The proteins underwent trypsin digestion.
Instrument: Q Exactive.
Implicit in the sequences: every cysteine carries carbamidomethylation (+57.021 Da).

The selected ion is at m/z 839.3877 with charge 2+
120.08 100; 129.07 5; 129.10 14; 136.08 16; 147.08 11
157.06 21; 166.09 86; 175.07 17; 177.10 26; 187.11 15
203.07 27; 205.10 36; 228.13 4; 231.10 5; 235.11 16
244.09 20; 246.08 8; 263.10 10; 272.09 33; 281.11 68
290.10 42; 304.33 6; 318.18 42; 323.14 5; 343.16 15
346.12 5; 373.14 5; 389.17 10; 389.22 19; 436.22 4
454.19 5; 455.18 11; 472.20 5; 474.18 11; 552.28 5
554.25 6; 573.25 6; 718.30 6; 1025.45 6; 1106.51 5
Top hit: GFLAYTEDQVVSSDF
Est. probability: 99%
Also possible: none
PTMs: none; Chemical formula: C76H108N16O27; Theoretical neutral mass: 1676.7570 Da; Precursor mass error: +2.3 ppm; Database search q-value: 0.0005; Precursor neutral mass: 1676.761 Da
Annotated peaks:
120.08 100 <immonium F>; 129.07 5 <?>; 129.10 14 <?>; 136.08 16 <immonium Y>; 147.08 11 <internal-SS-CO>
157.06 21 <internal-SS-H2O>; 166.09 86 <y1>; 175.07 17 <internal-SS>; 177.10 26 <a2>; 187.11 15 <internal-VS>
203.07 27 <internal-SD>; 205.10 36 <b2>; 228.13 4 <internal-QV>; 231.10 5 <internal-TE>; 235.11 16 <internal-AY>
244.09 20 <internal-DQ>; 246.08 8 <?>; 263.10 10 <y2-H2O>; 272.09 33 <internal-SSD-H2O>; 281.11 68 <y2>
290.10 42 <internal-SSD>; 304.33 6 <?>; 318.18 42 <b3>; 323.14 5 <?>; 343.16 15 <internal-DQV>
346.12 5 <internal-TED>; 373.14 5 <internal-EDQ>; 389.17 10 <internal-VSSD>; 389.22 19 <b4>; 436.22 4 <?>
454.19 5 <?>; 455.18 11 <y4>; 472.20 5 <internal-EDQV>; 474.18 11 <internal-TEDQ>; 552.28 5 <b5>
554.25 6 <y5>; 573.25 6 <?>; 718.30 6 <?>; 1025.45 6 <b9>; 1106.51 5 <b10-H2O>